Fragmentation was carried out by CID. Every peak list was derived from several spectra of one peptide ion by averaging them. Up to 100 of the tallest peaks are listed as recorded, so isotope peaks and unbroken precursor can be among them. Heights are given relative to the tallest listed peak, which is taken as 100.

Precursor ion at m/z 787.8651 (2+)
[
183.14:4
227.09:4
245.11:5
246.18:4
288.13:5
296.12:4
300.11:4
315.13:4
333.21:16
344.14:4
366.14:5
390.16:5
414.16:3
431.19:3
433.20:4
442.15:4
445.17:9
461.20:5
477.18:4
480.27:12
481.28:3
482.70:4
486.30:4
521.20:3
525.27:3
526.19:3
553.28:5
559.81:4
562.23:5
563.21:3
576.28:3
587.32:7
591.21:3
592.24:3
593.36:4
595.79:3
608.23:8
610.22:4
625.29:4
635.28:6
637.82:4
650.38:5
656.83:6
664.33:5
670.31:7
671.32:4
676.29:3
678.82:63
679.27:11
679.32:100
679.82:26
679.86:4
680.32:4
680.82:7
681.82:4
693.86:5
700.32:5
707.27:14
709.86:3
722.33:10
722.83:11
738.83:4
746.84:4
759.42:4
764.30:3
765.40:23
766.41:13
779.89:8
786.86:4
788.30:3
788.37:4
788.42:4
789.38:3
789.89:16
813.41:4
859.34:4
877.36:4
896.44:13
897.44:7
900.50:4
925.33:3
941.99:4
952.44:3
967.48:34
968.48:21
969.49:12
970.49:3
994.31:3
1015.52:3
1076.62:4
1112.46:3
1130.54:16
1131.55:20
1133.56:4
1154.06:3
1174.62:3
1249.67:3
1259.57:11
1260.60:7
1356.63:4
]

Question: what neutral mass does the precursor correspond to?
1573.716 Da, calculated as (m/z − 1.00728) × 2.

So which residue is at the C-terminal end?
Lysine, i.e. K.

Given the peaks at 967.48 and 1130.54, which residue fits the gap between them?
Measured gap 163.06 versus residue mass 163.06: a match to tyrosine (Y).

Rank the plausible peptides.
MSPEYAMDGIFSVK
How sure: high
Next best: nothing close

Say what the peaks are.
y(2) at 246.18, y(3) at 333.21, y(4) at 480.27, y(5) at 593.36, y(6) at 650.38, y(7) at 765.40, y(8) at 896.44, y(9) at 967.48, y(10) at 1130.54, y(11) at 1259.57, y(12) at 1356.63, y(12)^2 at 678.82, y(13)^2 at 722.33, b(4) at 445.17, b(5) at 608.23, b(6) at 679.27, b(8) at 925.33, y(12)-NH3^2 at 670.31, a(3) at 288.13, int(YAM) at 366.14, int(PEY) at 390.16, int(DGIF) at 433.20, int(PEYA) at 461.20, int(PEYAM) at 592.24, int(PEYAMD) at 707.27, y(4) M+1 at 481.28, y(12)^2 M+1 at 679.32, y(12)^2 M+2 at 679.82, y(12)^2 M+3 at 680.32, y(13)^2 M+1 at 722.83, y(7) M+1 at 766.41, y(8) M+1 at 897.44, y(9) M+1 at 968.48, y(9) M+2 at 969.49, y(9) M+3 at 970.49, y(10) M+1 at 1131.55

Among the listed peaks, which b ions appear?
b4, b5, b6 and b8.

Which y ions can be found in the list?
y2, y3, y4, y5, y6, y7, y8, y9, y10, y11, y12 and y13.